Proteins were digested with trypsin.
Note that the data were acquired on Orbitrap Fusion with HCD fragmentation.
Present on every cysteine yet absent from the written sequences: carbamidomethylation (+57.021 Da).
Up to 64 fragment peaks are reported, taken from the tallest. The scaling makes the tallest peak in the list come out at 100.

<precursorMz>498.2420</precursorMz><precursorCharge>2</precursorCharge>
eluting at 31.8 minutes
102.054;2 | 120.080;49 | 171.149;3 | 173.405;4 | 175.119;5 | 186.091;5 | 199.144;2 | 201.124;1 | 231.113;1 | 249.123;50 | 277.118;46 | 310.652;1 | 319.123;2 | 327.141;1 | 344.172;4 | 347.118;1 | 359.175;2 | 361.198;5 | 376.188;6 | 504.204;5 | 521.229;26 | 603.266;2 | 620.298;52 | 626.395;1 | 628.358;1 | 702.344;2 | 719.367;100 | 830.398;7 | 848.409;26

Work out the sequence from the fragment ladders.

With a charge of 2+, the precursor at m/z 498.2420 amounts to 994.469 Da as a neutral molecule.

The y ladder begins at 19.018 (water plus a proton) and is read from the C-terminus:
y1 175.119: +156.101 = R
y2 361.198: +186.079 = W
y3 521.229: +160.031 = C(+57.02)
y4 620.298: +99.069 = V
y5 719.367: +99.069 = V
y6 848.409: +129.042 = E
MH+ exceeds the last y ion by 147.07, corresponding to F

Series: b; read from: N-terminus; start: a proton (1.007):
b2 277.118: +276.111 = a gap that may be E + F (this step gives no order)
b3 376.188: +99.070 = V

The sequence assigned to this spectrum is FEVVCWR, and its computed mass is 994.469 Da.

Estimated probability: 0.99
Ion assignments: 102.054 -> immonium E, 120.080 -> immonium F, 171.149 -> int. VV-CO, 175.119 -> y1+, 199.144 -> int. VV, 249.123 -> a2+, 277.118 -> b2+, 310.652 -> y4++, 319.123 -> int. CW-CO, 344.172 -> y2-NH3+, 347.118 -> int. CW, 359.175 -> int. VVC, 361.198 -> y2+, 376.188 -> b3+, 504.204 -> y3-NH3+, 521.229 -> y3+, 603.266 -> y4-NH3+, 620.298 -> y4+, 702.344 -> y5-NH3+, 719.367 -> y5+, 830.398 -> y6-H2O+, 848.409 -> y6+